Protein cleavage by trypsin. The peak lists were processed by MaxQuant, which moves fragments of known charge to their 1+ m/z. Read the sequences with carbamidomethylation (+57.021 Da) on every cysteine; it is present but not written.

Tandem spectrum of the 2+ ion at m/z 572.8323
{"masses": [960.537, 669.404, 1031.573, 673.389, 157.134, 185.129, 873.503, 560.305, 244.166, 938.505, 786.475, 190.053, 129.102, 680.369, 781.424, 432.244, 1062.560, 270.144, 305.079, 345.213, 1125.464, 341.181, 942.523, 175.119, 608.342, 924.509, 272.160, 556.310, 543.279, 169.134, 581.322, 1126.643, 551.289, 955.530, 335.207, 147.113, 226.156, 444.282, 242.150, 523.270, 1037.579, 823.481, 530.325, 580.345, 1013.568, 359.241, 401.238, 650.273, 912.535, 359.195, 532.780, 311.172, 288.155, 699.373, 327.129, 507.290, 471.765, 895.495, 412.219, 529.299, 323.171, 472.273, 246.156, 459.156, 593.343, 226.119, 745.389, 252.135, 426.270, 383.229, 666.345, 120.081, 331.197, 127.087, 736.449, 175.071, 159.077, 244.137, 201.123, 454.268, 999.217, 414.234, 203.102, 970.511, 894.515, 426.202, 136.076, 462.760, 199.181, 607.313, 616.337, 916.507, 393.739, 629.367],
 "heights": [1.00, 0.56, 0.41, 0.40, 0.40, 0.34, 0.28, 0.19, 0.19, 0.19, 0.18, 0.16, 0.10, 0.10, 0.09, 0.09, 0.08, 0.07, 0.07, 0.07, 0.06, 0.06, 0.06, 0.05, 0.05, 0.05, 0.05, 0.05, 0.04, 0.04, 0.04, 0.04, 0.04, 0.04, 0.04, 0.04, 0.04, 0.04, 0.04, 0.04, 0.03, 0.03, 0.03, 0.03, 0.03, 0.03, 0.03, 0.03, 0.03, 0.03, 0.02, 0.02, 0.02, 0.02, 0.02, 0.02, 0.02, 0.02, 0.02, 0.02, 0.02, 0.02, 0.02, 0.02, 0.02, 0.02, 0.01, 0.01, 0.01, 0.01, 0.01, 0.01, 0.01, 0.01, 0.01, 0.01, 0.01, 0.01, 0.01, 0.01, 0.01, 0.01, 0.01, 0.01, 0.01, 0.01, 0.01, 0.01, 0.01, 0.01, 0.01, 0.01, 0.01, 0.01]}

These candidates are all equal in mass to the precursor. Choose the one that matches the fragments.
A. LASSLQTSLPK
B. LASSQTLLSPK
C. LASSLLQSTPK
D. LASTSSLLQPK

C: LASSLLQSTPK.

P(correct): 99%
Assignments: [(129.10, "y(1)-H2O"), (147.11, "y(1)"), (157.13, "a(2)"), (159.08, "int AS"), (175.07, "int SS"), (185.13, "b(2)"), (201.12, "int SL"), (226.16, "y(2)-H2O"), (242.15, "int LQ"), (244.17, "y(2)"), (270.14, "int SSL-H2O"), (272.16, "b(3)"), (288.16, "int SSL"), (331.20, "a(4)"), (341.18, "b(4)-H2O"), (345.21, "y(3)"), (359.20, "b(4)"), (393.74, "y(7)++"), (401.24, "int SSLL"), (414.23, "y(4)-H2O"), (432.24, "y(4)"), (444.28, "a(5)"), (454.27, "b(5)-H2O"), (471.77, "y(9)-H2O++"), (472.27, "b(5)"), (507.29, "y(10)-H2O++"), (543.28, "y(5)-NH3"), (560.31, "y(5)"), (673.39, "y(6)"), (786.48, "y(7)"), (873.50, "y(8)"), (942.52, "y(9)-H2O"), (960.54, "y(9)"), (1013.57, "y(10)-H2O"), (1031.57, "y(10)")]